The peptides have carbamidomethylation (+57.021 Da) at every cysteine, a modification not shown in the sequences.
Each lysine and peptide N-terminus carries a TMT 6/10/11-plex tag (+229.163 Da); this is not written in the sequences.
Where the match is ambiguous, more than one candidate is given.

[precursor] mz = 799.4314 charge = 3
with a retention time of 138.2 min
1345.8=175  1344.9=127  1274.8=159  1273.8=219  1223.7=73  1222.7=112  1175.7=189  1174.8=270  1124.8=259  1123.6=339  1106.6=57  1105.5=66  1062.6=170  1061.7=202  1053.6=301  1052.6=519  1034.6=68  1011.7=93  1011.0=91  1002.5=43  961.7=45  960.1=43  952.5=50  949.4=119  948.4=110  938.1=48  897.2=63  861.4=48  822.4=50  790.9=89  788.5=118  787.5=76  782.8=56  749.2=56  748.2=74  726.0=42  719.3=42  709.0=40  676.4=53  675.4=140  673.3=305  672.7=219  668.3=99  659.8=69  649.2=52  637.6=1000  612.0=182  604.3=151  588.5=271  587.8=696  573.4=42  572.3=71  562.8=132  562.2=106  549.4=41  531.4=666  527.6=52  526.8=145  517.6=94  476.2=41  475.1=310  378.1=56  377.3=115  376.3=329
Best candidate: AGTIFDNIIVAN(deam)DM(ox)AEVK
Estimated confidence: 95%
Other possibilities: none close
Formula: C100[13C]8H176N22[15N]2O34S | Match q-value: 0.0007 | Protein match: Calnexin 1 (PAPYR_8154, A0ABQ8UFE8) | Order taken from the database: A1-I4, F5-N7, N12-D13
Matched peaks: y1 = 376.3, y1 isotope = 377.3, y7^2+ = 526.8, b8^2+ = 531.4, b4 = 572.3, b9^2+ = 587.8, y9^2+ = 612.0, b10^2+ = 637.6, y10^2+ = 668.3, b11^2+ = 673.3, y4 = 675.4, y4 isotope = 676.4, y5 = 822.4, b15^2+ = 897.2, b7 = 948.4, b16^2+ = 961.7, y7-18 = 1034.6, y7 = 1052.6, y7 isotope = 1053.6, b8 = 1061.7, b8 isotope = 1062.6, y8-18 = 1105.5, y8 = 1123.6, y8 isotope = 1124.8, b9 = 1174.8, b9 isotope = 1175.7, y9 = 1222.7, y9 isotope = 1223.7, b10 = 1273.8, b10 isotope = 1274.8, b11 = 1344.9

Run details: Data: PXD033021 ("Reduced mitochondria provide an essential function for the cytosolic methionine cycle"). Sample: Paratrimastix pyriformis. Conditions of this sample: material: cells; tmt channels: differential centrifugation subcellular fractions (LOPIT). Protein cleavage by trypsin. Measured on Orbitrap Fusion (CID). MS2 resolution: low (0.5 m/z tolerance).